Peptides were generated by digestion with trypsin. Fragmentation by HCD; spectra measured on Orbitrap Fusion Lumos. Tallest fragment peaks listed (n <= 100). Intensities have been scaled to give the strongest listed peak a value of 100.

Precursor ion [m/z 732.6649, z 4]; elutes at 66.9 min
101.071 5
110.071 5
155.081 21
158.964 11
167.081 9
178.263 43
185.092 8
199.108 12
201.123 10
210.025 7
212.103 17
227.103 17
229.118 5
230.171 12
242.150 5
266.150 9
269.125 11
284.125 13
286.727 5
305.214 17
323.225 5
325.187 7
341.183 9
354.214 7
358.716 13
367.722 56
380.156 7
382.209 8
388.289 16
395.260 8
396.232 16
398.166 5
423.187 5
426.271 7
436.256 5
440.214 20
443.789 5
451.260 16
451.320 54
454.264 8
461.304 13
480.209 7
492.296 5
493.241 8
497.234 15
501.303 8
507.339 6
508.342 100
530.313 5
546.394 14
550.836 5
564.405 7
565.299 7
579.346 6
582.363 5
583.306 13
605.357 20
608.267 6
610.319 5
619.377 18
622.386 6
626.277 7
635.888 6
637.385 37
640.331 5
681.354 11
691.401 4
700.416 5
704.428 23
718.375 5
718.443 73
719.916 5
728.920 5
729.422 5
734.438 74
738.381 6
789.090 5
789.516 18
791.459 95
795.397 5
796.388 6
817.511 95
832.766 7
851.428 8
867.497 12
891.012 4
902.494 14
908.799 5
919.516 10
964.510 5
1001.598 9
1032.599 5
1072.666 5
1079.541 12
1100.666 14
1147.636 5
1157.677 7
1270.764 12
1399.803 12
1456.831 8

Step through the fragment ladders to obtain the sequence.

Charge 4+ and m/z 732.6649 put the neutral mass of the precursor at 2926.630 Da.

Series: y; read from: C-terminus; start: water plus a proton (19.018):
y1 451.320: +432.302 = K(+304.21)
y2 508.342: +57.022 = G
y3 637.385: +129.043 = E
y4 734.438: +97.053 = P
y5 791.459: +57.021 = G
y6 919.516: +128.057 = Q
y7 1032.599: +113.083 = L/I
y8 1147.636: +115.037 = D
The gap from the last y ion to the whole peptide (MH+) is 1780.00, which corresponds to unidentified residues

b ladder, starting at 1.007 for a proton, read from the N-terminus:
b2 546.394: +545.387 = possibly K(+304.21) + L/I (order not shown)
b4 718.443: +172.049 = possibly D + G (order not shown)
b5 817.511: +99.068 = V
b7 1001.598: +184.087 = possibly P + S (order not shown)
b8 1100.666: +99.068 = V
b9 1157.677: +57.011 = G
b10 1270.764: +113.087 = L/I
b11 1399.803: +129.039 = E
b12 1456.831: +57.028 = G

Given the precursor mass, the b ion at 1456.831 and the y ion at 1147.636 break bonds that are 324.18 apart: unidentified residues

The steps fix [gap 545.387][gap 172.049]V[gap 184.087]VGLEG[gap 324.18]DLQGPEGK(+304.21), where a mass stands for residues that they leave open. L is written for L/I.

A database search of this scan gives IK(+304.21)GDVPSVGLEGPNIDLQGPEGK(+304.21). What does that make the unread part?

- IK(+304.21): calculated 545.386, observed 545.387
- GD: calculated 172.048, observed 172.049
- PS: calculated 184.085, observed 184.087
- PNI: calculated 324.180, observed 324.18
Peptide mass: 2926.626 Da (calculated).

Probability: 0.99
Assigned peaks:
ion	m/z
y1	451.320
y2	508.342
y3	637.385
y4	734.438
y4^2+	367.722
y5	791.459
y5^2+	396.232
y6	919.516
y7	1032.599
y8	1147.636
b2	546.394
b4	718.443
b5	817.511
b7	1001.598
b7^2+	501.303
b8	1100.666
b8^2+	550.836
b9	1157.677
b9^2+	579.346
b10	1270.764
b10^2+	635.888
b11	1399.803
b11^2+	700.416
b12	1456.831
b12^2+	728.920
b15^2+	891.012
y3-H2O	619.377
y4-H2O^2+	358.716
y6-NH3	902.494
y6-H2O^2+	451.260
b7-H2O^2+	492.296
b11-H2O^2+	691.401
b12-H2O^2+	719.916
a5	789.516
a8	1072.666
int. GP	155.081
int. PS-H2O	167.081
int. PS	185.092
int. PE-CO	199.108
int. ID-CO	201.123
int. PN	212.103
int. PE	227.103
int. ID	229.118
int. LQ	242.150
int. GPN	269.125
int. EGP	284.125
int. PNI	325.187
int. PSVG	341.183
int. GPNI	382.209
int. EGPN	398.166
int. PNID	440.214
int. PSVGL	454.264
int. PSVGLE	583.306
int. K(+304.21)GD	605.357
int. PNIDLQ	681.354
int. K(+304.21)GDV	704.428
immonium Q	101.071
tag ion	305.214
b12^2+ M+1	729.422